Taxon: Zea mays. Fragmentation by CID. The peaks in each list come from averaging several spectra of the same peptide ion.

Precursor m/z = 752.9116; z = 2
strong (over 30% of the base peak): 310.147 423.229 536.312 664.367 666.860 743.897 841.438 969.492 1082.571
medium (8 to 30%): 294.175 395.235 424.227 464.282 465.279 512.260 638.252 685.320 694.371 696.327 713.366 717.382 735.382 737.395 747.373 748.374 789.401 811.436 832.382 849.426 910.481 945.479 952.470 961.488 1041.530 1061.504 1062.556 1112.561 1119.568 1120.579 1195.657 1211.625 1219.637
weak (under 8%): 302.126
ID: ATHLLQFTEAVFK 99%
Modified residues: none | Matched intensity: 75% | Bonds covered: 10 of 12 | Stretches of unproven order: T8-E9, F12-K13
Assigned peaks:
m/z 294.175: y2
m/z 464.282: y4
m/z 694.371: y6
m/z 841.438: y7
m/z 969.492: y8
m/z 1082.571: y9
m/z 1195.657: y10
m/z 666.860: y11^2
m/z 717.382: y12^2
m/z 310.147: b3
m/z 423.229: b4
m/z 536.312: b5
m/z 664.367: b6
m/z 811.436: b7
m/z 1041.530: b9
m/z 1112.561: b10
m/z 1211.625: b11
m/z 952.470: y8-17
m/z 512.260: b9-18^2
m/z 395.235: a4
m/z 743.897: precursor-18^2
m/z 302.126: int. TEA
m/z 465.279: int. THLL
m/z 424.227: b4 M+1